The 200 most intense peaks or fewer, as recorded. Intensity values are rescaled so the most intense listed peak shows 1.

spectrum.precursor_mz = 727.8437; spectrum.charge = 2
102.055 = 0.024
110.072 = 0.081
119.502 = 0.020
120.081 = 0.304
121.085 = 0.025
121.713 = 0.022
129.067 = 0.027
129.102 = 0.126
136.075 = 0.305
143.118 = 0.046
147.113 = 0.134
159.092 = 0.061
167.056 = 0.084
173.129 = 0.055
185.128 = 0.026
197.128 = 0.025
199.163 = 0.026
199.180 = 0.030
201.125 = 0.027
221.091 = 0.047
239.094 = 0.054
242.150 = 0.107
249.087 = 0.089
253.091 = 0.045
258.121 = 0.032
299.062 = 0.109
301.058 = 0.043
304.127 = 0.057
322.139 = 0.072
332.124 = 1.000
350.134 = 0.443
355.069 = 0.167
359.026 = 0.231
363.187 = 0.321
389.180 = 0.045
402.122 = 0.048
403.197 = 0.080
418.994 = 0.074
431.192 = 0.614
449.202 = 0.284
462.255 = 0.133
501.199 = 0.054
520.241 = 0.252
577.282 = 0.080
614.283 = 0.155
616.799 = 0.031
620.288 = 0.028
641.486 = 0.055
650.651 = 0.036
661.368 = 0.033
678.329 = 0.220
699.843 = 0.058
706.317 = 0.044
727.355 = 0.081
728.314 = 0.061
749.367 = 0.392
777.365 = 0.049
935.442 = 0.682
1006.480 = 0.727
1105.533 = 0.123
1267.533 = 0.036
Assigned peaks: 102.06 = E immonium; 129.10 = y1-H2O; 136.08 = Y immonium; 147.11 = y1; 159.09 = W immonium; 173.13 = internal-TV-CO; 201.13 = internal-TV; 221.09 = a2; 249.09 = b2; 258.12 = internal-AW; 322.14 = a3; 332.12 = b3-H2O; 350.13 = b3; 363.19 = y3; 431.19 = b4-H2O; 449.20 = b4; 462.26 = y4; 520.24 = b5; 577.28 = y5; 678.33 = y6; 706.32 = b6; 749.37 = y7; 935.44 = y8; 1006.48 = y9
Peptide matches:
- [Formyl]-GYTVAWATDVSEK | probable
Mods: formylation on the N-terminus | Molecular formula: C65H95N15O23 | Monoisotopic mass: 1453.6725 Da | Bonds covered: 10 of 12 | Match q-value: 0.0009 | Order not fixed by the main ion series: G1-Y2, S11-E12

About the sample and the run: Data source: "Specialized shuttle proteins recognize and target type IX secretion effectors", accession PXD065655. Organism of origin: Flavobacterium johnsoniae. Digest: trypsin. For these measurements the instrument was Q Exactive Plus. The peak lists were processed by MaxQuant, which moves fragments of known charge to their 1+ m/z.